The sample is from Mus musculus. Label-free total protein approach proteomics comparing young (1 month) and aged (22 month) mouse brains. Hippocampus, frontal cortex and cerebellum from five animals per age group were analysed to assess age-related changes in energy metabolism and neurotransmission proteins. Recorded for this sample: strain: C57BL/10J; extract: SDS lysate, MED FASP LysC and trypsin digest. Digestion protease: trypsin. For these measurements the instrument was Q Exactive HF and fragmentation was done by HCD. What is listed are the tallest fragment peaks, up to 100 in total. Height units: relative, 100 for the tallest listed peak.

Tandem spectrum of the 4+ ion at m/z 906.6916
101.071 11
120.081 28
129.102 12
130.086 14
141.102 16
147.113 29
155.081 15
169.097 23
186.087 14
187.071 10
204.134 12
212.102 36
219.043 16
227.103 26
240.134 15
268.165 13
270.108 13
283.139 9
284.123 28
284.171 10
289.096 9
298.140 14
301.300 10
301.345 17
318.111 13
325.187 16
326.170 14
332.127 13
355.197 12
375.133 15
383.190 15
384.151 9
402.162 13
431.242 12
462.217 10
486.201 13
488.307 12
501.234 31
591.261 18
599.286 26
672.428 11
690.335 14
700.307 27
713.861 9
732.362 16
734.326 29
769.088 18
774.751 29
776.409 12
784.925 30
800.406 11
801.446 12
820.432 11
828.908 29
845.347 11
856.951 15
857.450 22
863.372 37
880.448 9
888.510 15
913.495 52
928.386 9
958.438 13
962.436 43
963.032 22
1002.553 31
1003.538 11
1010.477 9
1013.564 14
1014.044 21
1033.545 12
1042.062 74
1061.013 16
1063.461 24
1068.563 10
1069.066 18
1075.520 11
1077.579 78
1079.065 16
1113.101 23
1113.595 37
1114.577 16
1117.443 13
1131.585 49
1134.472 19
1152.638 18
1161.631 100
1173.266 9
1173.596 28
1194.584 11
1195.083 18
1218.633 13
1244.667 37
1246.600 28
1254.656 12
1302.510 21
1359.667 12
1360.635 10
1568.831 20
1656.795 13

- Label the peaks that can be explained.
  y1 147.113
y2 204.134
y4 462.217
y5 591.261
y6 690.335
y13++ 800.406
y14++ 856.951
y15++ 913.495
y16++ 963.032
y17++ 1013.564
y18++ 1042.062
y19++ 1077.579
y20++ 1113.101
y21++ 1161.631
y21+++ 774.751
y22++ 1218.633
b2 219.043
b3 318.111
b4 375.133
b7 700.307
b11 1117.443
b13 1302.510
y1-H2O 129.102
y1-NH3 130.086
y18-NH3++ 1033.545
y19-H2O++ 1068.563
y19-NH3++ 1069.066
y21-H2O++ 1152.638
PAA internal 240.134
ANP internal 283.139
GPE internal 284.123
NAC internal 289.096
PEV internal 326.170
VGPE internal 383.190
imm F 120.081
y14++ M+1 857.450
y20++ M+1 1113.595

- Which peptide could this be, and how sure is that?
  1) DCVGPEVENACANPAAGTVILLENLRFHVEEEGK | 0.99
Apparently also in the isolation window: ICDPGLTSFEPEALGNLVEGMDFHK [z=3] - y2 284.171, b3 332.127, y3 431.242, b5 486.201, b6 599.286, y6 734.326, y7 863.372, y8 962.436, y9 1075.520, y12 1359.667, y15 1656.795